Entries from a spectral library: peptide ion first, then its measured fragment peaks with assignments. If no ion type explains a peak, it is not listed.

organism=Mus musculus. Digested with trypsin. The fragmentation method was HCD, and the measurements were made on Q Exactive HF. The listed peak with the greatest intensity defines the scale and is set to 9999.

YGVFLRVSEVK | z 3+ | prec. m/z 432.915
m=102.055;h=178 imm(E)
m=120.081;h=1456 imm(F)
m=129.102;h=2920 y1-H2O
m=130.086;h=1611 y1-NH3
m=136.076;h=9999 imm(Y)
m=147.113;h=2688 y1
m=157.097;h=353 internal GV
m=193.097;h=407 a2
m=217.082;h=111 internal SE
m=221.092;h=713 b2
m=228.172;h=259 y2-H2O
m=233.165;h=262 internal FL-CO
m=246.181;h=1887 y2
m=261.158;h=132 internal FL
m=304.165;h=188 internal GVF
m=320.163;h=136 b3
m=357.214;h=145 y3-H2O
m=375.230;h=132 y3
m=415.760;h=136 y7++
m=462.257;h=119 y4
m=480.784;h=170 y8-NH3++
m=489.292;h=1202 y8++
m=538.825;h=629 y9++
m=561.327;h=173 y5
m=567.337;h=2771 y10++
m=717.421;h=112 y6
m=830.501;h=309 y7
m=959.566;h=399 y8-H2O
m=977.574;h=630 y8
Certainty: 99%

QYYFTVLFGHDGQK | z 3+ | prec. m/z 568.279
m=101.071;h=867 a1
m=110.072;h=1277 imm(H)
m=120.081;h=9999 imm(F)
m=129.102;h=3220 y1-H2O
m=130.086;h=1500 y1-NH3
m=136.076;h=5877 imm(Y)
m=147.113;h=3074 y1
m=264.134;h=868 a2
m=332.193;h=725 y3
m=394.689;h=683 y7++
m=447.216;h=802 y4
m=451.230;h=826 y8++
m=584.272;h=862 y5
m=641.297;h=2333 y6
m=788.367;h=2889 y7
m=901.448;h=2056 y8
Certainty: 99%

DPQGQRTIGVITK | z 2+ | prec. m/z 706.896
m=101.071;h=313 imm(Q)
m=129.102;h=1139 y1-H2O
m=130.086;h=608 y1-NH3
m=147.113;h=1409 y1
m=185.092;h=265 a2
m=213.087;h=153 b2
m=215.139;h=306 internal TI
m=226.118;h=257 internal PQ
m=230.150;h=567 y2-H2O
m=248.160;h=3049 y2
m=323.134;h=153 b3-H2O
m=361.244;h=1189 y3
m=460.314;h=108 y4
m=477.243;h=538 b9++
m=517.338;h=324 y5
m=517.772;h=105 b10-H2O++
m=518.267;h=111 b10-NH3++
m=526.778;h=785 b10++
m=536.825;h=146 y10++
m=583.321;h=204 b11++
m=592.344;h=122 y11-NH3++
m=600.856;h=266 y11++
m=633.843;h=161 b12++
m=640.381;h=606 y12-H2O++
m=640.874;h=550 y12-NH3++
m=649.383;h=9999 y12++
m=697.892;h=581 precursor-H2O++
m=698.388;h=684 precursor-NH3++
m=731.469;h=107 y7
m=868.458;h=102 a8
m=896.461;h=251 b8
m=953.478;h=554 b9
m=1024.554;h=318 a10
m=1035.519;h=118 b10-NH3
m=1052.548;h=1373 b10
m=1055.618;h=113 y10-NH3
m=1072.645;h=469 y10
m=1137.637;h=570 a11
m=1165.634;h=1184 b11
m=1266.679;h=348 b12
Certainty: 99%